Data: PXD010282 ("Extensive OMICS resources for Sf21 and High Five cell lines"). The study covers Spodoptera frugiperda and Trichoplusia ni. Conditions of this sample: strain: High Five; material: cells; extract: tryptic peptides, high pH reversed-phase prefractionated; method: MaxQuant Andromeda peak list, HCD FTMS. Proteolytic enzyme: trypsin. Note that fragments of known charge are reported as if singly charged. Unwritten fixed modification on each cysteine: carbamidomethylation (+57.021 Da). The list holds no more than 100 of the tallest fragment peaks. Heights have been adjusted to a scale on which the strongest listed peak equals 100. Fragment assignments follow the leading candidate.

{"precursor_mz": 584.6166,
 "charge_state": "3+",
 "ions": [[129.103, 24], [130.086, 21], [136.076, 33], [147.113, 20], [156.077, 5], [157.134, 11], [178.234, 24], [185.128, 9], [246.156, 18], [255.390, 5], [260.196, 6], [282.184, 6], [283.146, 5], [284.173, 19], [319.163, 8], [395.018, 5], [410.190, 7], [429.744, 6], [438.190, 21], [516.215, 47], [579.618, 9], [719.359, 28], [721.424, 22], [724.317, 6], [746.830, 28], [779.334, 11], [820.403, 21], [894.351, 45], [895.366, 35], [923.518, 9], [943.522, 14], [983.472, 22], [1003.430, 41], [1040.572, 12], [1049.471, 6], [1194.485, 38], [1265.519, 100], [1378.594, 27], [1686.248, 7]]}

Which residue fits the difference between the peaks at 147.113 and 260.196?
The residue matching the gap of 113.083 is leucine or isoleucine (L/I), residue mass 113.084.

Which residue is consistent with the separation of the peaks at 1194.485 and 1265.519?
Delta = 71.034; match: alanine (A) (residue mass 71.037).

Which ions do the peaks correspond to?
147.113 [y1 +K], 260.196 [y2 +L], 721.424 [y6], 429.744 [y7++ +H], 779.334 [b6], 894.351 [b7 +D], 516.215 [b8++ +H], 1194.485 [b9 +Y], 1265.519 [b10 +A], 1378.594 [b11 +L], 746.830 [b12++ +N], 129.103 [y1-H2O], 130.086 [y1-NH3], 157.134 [internal-AL-CO], 185.128 [internal-AL], 136.076 [imm Y]

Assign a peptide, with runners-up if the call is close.
RESEYNDHYALNLK
Estimated probability: 99%

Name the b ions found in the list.
b6, b7, b8, b9, b10, b11 and b12.